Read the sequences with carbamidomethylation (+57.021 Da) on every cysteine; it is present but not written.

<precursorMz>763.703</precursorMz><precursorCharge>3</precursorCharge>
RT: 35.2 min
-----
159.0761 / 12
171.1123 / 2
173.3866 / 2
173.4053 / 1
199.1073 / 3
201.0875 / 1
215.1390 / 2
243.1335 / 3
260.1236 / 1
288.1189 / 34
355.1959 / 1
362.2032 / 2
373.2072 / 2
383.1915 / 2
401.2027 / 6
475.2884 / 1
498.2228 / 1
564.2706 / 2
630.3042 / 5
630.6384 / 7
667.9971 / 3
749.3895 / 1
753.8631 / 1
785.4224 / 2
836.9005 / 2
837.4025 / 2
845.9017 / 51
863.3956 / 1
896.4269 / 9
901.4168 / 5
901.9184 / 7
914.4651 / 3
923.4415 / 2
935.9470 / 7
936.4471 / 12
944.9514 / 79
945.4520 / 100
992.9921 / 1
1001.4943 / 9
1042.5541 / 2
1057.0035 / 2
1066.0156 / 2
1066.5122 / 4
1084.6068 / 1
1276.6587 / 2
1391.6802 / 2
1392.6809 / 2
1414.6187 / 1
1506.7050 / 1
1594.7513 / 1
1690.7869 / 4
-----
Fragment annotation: 159.08 [b2+], 171.11 [int. LG], 199.11 [int. PT], 201.09 [int. AE], 215.14 [int. EL-CO], 243.13 [int. EL], 260.12 [a3+], 288.12 [b3+], 362.20 [y4+], 373.21 [a4+], 383.19 [b4-H2O+], 401.20 [b4+], 475.29 [y5+], 498.22 [int. PTPSD], 668.00 [y18+++], 753.86 [y13++], 785.42 [y7+], 836.90 [y15-H2O++], 837.40 [y15-H2O++ M+1], 845.90 [y15++], 896.43 [y16++], 914.47 [y8+], 935.95 [y17-H2O++], 936.45 [y17-NH3++], 944.95 [y17++], 945.45 [y17++ M+1], 992.99 [y18-NH3++], 1001.49 [y18++], 1042.55 [y9+], 1057.00 [y19-H2O++], 1066.02 [y19++], 1066.51 [y19++ M+1], 1276.66 [y11+], 1391.68 [y12+], 1392.68 [y12+ M+1], 1506.71 [y13+], 1690.79 [y15+]
ID: SAELPTPSDDSFKEFYLGSAK (99%)
Elemental formula: C103H153N23O36
Protein match: Pyruvate dehydrogenase E1 component (aceE, A0A0D8FY29)
Protein positions: 527-547
Organism: Ferrimicrobium acidiphilum
Stretches of unproven order: S1-A2, P7-S8, S11-F12, F15-Y16, G18-K21

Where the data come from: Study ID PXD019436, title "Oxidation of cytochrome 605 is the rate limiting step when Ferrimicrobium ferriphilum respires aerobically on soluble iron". This one is from Ferrimicrobium acidiphilum DSM 19497. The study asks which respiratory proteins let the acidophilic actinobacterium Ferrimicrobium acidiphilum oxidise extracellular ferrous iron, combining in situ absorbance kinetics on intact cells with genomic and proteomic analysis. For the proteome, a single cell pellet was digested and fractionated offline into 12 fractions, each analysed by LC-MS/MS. Cleaved with trypsin. The instrument was Orbitrap Fusion, and the fragmentation method was HCD.